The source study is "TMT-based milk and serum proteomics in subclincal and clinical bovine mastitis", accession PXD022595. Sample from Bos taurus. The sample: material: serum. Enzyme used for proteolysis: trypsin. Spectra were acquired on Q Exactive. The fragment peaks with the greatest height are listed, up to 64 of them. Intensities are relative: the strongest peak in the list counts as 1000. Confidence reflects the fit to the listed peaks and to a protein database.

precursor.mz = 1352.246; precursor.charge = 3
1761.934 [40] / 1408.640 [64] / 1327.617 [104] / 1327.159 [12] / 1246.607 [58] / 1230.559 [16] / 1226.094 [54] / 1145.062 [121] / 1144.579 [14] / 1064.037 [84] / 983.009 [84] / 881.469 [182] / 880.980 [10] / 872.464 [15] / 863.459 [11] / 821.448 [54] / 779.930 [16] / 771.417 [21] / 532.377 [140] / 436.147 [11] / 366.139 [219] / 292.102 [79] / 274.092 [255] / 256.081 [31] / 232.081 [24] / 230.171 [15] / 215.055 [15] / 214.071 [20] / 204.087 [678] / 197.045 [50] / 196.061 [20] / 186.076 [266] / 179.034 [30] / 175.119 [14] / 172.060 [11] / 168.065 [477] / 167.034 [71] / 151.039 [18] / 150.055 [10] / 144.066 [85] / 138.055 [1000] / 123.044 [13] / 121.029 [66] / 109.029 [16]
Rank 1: [TMT6plex]-N[Glycan:HexNAc4Hex5NeuAc3]ATQHMDK[TMT6plex]R
ID confidence: 0.90
Alternatives: n/a
Backbone bonds with an ion: 2 of 8 | Precursor neutral mass: 4053.716 Da
Peaks accounted for: 175.12 (y1); 532.38 (y2); 138.06 (HexNAc fragment oxonium); 144.07 (HexNAc fragment oxonium); 168.07 (HexNAc-2H2O oxonium); 186.08 (HexNAc-H2O oxonium); 204.09 (HexNAc oxonium); 274.09 (NeuAc-H2O oxonium); 292.10 (NeuAc oxonium); 366.14 (HexHexNAc oxonium); 779.93 (Y0²⁺); 881.47 (Y1²⁺); 983.01 (Y2²⁺); 1064.04 (Y3²⁺); 1145.06 (Y4²⁺); 1226.09 (Y5²⁺); 1761.93 (Y1); 230.17 (cleaved tag)